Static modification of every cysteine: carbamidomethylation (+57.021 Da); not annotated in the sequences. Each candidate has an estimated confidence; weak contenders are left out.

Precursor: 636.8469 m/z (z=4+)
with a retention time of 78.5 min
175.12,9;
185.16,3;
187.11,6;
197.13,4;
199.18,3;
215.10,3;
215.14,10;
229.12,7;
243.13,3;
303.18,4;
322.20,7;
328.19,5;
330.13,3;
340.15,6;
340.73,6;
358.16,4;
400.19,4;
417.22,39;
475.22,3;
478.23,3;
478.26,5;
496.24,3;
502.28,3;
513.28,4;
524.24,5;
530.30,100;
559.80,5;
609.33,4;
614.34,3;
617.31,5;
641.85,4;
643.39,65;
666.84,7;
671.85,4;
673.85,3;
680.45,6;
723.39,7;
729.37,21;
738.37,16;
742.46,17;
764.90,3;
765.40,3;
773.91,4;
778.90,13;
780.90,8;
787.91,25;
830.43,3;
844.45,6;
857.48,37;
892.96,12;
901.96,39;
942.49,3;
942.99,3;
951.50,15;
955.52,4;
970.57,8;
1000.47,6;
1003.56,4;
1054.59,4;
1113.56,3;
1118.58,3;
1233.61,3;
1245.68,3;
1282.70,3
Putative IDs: {"ELIIGDRQTGKTAM[Oxidation]AIDAIINQR isolated at M+1": "90%"}
PTMs: oxidation on M14
Monoisotopic mass: 2542.3537 Da
Cleavages seen: 6 of 22
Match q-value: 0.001
Precursor neutral mass: 2543.358 Da (M+1 peak)
Residues whose order the peaks leave open: E1-L2, I3-A18
Fragment assignments: 175.12 y1 | 215.14 a2 | 229.12 ID internal | 243.13 b2 | 303.18 y2 | 322.20 y5 2+ | 400.19 y3-NH3 | 417.22 y3 | 513.28 y4-NH3 | 530.30 y4 | 643.39 y5

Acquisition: The digesting enzyme was trypsin. Instrument used: Orbitrap Fusion Lumos.